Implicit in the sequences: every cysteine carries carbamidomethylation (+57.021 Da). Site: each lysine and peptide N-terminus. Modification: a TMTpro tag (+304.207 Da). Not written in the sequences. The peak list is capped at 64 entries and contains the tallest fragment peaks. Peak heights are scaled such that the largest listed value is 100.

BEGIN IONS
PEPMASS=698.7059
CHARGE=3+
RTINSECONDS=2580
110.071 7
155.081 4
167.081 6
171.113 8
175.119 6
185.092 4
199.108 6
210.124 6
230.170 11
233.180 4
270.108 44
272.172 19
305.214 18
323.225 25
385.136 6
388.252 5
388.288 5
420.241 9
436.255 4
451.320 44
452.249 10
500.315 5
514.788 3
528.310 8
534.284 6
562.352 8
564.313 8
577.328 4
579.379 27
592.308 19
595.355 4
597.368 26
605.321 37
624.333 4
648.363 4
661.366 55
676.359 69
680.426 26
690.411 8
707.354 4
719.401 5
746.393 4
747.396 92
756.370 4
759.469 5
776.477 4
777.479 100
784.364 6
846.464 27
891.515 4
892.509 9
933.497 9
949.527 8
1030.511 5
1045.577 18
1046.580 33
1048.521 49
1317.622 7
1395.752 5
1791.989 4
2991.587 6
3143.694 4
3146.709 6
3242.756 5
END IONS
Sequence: DGGAAAVSDPGDPTQK
Probability correct: 0.99
Precursor error: +3.5 ppm; Intensity explained: 68%; Bond coverage: 14 of 15; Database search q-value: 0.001; Order not shown by the fragments: none
Fragment assignments:
m/z 155.081: internal PG
m/z 171.113: internal AV
m/z 199.108: internal PT
m/z 270.108: internal DPG
m/z 305.214: tag ion
m/z 385.136: internal DPGD
m/z 420.241: b1
m/z 451.320: y1
m/z 514.788: y7-H2O++
m/z 534.284: b3
m/z 562.352: y2-NH3
m/z 577.328: a4
m/z 579.379: y2
m/z 605.321: b4
m/z 648.363: a5
m/z 676.359: b5
m/z 680.426: y3
m/z 719.401: a6
m/z 747.396: b6
m/z 759.469: y4-H2O
m/z 777.479: y4
m/z 846.464: b7
m/z 892.509: y5
m/z 933.497: b8
m/z 949.527: y6
m/z 1030.511: b9-H2O
m/z 1046.580: y7
m/z 1048.521: b9
m/z 1317.622: b12

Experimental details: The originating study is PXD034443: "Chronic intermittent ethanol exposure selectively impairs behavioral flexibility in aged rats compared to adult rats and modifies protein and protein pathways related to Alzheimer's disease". Taxon: Rattus norvegicus. Sample conditions: material: hippocampus; time: young adult (8 weeks old at start); tmt mix: ethanol gavage and water gavage rats; fraction: 13. Protein digestion was performed with trypsin. Instrument used: Q Exactive HF.